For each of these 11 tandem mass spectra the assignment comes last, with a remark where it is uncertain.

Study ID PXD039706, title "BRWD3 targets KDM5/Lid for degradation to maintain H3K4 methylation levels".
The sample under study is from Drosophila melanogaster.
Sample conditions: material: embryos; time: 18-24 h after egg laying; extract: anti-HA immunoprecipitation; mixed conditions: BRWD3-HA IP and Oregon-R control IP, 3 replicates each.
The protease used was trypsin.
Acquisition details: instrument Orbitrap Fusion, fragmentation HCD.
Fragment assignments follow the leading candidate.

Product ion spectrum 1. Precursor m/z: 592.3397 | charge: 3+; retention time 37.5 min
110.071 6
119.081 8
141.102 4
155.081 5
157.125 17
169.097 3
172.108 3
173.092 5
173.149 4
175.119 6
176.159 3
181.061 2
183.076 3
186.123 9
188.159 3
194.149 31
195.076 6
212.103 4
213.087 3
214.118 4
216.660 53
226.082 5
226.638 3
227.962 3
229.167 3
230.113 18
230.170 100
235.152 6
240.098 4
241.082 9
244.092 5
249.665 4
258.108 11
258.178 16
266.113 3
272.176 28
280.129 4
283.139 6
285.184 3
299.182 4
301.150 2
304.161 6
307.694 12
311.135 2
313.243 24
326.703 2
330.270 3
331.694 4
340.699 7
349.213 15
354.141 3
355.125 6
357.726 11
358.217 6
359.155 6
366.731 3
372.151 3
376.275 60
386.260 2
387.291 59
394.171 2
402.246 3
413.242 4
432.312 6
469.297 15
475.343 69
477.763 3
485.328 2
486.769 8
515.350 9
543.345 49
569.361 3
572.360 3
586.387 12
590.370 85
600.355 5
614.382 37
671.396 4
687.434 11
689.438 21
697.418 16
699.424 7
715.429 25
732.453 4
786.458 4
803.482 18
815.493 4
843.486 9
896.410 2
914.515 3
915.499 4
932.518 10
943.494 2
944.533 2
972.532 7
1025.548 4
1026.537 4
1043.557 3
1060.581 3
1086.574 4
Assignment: unidentified
Observed mass: 1773.997 Da

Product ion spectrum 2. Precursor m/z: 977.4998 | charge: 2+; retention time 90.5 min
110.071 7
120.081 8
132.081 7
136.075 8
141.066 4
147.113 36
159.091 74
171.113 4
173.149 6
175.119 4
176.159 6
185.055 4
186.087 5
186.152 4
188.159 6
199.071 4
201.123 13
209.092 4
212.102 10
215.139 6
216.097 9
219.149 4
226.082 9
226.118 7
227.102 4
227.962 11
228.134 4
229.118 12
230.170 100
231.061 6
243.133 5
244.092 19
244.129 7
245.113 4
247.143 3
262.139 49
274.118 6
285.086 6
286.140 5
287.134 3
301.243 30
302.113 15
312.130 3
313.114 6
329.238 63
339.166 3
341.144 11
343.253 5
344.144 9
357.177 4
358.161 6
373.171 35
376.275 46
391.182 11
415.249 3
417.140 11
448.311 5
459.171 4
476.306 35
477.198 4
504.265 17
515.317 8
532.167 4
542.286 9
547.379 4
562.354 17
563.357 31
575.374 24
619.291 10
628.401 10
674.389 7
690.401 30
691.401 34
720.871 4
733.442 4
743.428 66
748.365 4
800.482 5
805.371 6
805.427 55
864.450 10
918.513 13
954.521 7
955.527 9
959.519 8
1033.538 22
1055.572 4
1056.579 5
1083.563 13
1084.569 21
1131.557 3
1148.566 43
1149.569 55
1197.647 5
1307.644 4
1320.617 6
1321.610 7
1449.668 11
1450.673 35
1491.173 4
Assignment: not identified
Observed mass: 1952.985 Da

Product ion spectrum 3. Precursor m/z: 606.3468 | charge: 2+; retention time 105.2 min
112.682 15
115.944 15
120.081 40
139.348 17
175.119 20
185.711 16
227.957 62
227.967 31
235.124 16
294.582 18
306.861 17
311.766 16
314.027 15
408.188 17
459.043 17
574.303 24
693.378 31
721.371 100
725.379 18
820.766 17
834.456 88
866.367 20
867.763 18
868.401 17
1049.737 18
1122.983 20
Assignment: not identified
Observed mass: 1210.679 Da

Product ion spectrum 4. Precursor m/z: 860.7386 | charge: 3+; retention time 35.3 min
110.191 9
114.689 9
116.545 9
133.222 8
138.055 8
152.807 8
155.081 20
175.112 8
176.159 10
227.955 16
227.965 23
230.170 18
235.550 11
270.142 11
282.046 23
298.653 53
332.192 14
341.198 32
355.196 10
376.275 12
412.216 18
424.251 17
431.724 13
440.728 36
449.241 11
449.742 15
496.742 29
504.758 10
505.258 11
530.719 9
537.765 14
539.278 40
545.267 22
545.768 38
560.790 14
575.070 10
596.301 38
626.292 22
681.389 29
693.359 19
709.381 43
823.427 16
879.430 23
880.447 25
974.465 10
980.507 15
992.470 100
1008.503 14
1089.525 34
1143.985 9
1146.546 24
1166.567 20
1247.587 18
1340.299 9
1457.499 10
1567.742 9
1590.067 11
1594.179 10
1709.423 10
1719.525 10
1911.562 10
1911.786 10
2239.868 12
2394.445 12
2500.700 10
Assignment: unknown
Observed mass: 2579.194 Da

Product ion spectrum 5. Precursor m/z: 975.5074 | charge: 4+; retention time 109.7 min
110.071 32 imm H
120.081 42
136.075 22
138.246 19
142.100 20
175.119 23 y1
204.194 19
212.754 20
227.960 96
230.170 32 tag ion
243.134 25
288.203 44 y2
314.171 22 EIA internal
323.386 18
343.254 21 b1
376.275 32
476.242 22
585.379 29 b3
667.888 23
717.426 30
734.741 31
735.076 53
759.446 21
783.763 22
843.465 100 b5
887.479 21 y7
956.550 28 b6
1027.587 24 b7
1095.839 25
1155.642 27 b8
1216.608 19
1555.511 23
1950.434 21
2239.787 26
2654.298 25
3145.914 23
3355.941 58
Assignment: (+229.16)-LLEEEIAQLEALEEVHEQLVESNHELELDLR
Estimated confidence: 90%
Lower-ranked matches: none in contention
Mass error: -1.2 ppm
Bond coverage: 9 of 30
From protein: Dynactin subunit 1 (DCTN1-p150, P13496)
Observed mass: 3898.000 Da

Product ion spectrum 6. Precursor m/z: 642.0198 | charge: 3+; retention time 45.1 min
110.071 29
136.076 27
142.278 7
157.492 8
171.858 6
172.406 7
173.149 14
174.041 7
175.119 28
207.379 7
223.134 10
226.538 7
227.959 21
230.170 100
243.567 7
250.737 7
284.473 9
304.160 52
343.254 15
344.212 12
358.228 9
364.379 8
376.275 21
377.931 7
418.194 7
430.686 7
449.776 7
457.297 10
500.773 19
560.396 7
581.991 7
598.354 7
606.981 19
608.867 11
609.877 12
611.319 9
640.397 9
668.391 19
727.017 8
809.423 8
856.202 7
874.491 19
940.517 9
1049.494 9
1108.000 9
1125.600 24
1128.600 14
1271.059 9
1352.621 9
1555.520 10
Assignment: no peptide assigned
Observed mass: 1923.038 Da

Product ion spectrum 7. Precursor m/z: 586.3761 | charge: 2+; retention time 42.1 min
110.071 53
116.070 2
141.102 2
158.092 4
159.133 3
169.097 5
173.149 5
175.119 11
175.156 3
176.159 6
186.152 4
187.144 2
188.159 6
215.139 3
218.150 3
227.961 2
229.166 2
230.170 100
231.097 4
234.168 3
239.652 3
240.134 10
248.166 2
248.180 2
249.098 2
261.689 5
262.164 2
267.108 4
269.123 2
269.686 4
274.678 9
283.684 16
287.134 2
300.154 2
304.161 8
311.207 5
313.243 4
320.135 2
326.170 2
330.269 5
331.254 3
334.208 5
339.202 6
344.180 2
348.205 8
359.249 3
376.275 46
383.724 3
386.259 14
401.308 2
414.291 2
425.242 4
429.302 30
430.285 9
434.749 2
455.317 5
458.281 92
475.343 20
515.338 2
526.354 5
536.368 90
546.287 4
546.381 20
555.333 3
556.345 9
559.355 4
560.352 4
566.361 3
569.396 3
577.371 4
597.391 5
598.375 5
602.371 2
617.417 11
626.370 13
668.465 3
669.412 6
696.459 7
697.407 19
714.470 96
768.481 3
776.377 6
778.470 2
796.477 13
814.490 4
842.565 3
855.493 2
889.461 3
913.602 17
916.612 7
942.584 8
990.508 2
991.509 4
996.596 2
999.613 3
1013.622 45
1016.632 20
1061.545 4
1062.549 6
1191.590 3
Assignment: none found
Observed mass: 1170.738 Da

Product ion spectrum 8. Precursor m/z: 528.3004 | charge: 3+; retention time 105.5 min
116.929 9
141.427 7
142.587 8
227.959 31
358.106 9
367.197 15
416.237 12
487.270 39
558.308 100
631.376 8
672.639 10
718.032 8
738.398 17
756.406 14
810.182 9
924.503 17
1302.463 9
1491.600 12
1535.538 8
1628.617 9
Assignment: unknown
Observed mass: 1581.879 Da

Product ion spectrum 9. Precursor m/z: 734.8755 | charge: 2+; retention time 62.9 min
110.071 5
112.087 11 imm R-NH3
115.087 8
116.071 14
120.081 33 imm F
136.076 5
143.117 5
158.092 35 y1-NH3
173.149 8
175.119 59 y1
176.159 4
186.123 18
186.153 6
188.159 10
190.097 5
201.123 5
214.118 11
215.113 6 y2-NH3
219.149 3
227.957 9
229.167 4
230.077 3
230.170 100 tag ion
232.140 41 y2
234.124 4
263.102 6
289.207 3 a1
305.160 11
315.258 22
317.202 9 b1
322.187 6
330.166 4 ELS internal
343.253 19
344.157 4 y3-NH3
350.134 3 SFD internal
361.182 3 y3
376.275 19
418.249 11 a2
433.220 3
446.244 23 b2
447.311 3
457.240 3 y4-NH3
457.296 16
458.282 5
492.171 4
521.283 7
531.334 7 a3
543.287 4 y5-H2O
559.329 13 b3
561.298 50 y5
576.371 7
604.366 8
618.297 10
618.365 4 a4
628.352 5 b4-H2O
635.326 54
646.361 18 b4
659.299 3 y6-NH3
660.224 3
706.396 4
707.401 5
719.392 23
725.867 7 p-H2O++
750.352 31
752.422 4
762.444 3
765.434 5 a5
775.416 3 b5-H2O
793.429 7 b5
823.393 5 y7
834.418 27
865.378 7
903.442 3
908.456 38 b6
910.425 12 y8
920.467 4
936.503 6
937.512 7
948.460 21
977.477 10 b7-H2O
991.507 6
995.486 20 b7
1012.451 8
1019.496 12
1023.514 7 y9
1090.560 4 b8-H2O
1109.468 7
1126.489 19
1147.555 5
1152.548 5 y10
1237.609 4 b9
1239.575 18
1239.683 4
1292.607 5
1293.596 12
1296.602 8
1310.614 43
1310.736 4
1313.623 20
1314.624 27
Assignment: (+229.16)-SELSFDSIEGR
Estimated confidence: 99%
Lower-ranked matches: none in contention
Mass error: -3.0 ppm
Bond coverage: 10 of 10
Observed mass: 1467.736 Da

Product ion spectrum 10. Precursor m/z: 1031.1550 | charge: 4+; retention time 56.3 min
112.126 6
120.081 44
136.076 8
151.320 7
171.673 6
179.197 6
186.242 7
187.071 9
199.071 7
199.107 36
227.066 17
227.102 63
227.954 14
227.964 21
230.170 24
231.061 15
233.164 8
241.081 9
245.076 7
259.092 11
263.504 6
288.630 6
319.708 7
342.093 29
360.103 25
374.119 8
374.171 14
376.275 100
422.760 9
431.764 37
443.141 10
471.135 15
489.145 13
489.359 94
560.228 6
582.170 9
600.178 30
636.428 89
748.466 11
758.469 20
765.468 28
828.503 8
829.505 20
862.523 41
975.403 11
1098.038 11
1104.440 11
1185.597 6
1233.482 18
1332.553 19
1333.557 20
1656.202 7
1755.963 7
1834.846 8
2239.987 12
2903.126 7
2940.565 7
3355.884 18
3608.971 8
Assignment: unknown
Observed mass: 4120.591 Da

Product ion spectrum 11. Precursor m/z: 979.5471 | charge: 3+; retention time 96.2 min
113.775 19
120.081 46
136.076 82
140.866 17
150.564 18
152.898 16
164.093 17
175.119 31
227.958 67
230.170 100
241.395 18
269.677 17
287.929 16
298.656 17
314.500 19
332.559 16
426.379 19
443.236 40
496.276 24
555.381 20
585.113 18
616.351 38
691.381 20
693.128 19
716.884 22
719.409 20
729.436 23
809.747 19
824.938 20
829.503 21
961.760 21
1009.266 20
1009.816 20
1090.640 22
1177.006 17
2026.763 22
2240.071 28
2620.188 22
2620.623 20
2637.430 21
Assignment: no confident match
Observed mass: 2935.619 Da